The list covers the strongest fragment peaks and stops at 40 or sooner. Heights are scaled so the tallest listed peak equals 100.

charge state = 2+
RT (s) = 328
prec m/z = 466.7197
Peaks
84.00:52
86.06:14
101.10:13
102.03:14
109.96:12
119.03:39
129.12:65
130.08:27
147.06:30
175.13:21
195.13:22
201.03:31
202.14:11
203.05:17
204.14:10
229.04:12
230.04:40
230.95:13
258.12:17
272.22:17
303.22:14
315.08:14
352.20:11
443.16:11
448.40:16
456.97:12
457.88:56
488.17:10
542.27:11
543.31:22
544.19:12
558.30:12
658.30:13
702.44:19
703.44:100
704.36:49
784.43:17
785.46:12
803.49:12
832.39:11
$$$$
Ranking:
- TQPTEDNK (90%)
Modifications: none
Elemental formula: C37H61N11O17
Monoisotopic mass: 931.4247 Da
Share of listed intensity explained: 40%
Bond coverage: 2 of 7
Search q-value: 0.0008
Source protein: DNA (cytosine-5)-methyltransferase 1 (DNMT1, P26358)
Residues: 882-889
Residues the ladder does not order: T1-Q2, P3-N7
What each peak is: 129.12 y(1)-H2O; 147.06 y(1); 230.04 b(2); 352.20 y(6)++; 457.88 prec-H2O++; 488.17 y(4)-NH3; 703.44 y(6); 704.36 y(6) 13C

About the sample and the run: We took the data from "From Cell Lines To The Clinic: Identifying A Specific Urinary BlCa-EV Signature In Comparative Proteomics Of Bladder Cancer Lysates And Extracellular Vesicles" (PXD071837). Organism(s): Homo sapiens. Proteins were proteolysed with trypsin. Note that the data were acquired on Orbitrap Eclipse with HCD fragmentation. Expect fragment mass errors of up to 0.5 m/z.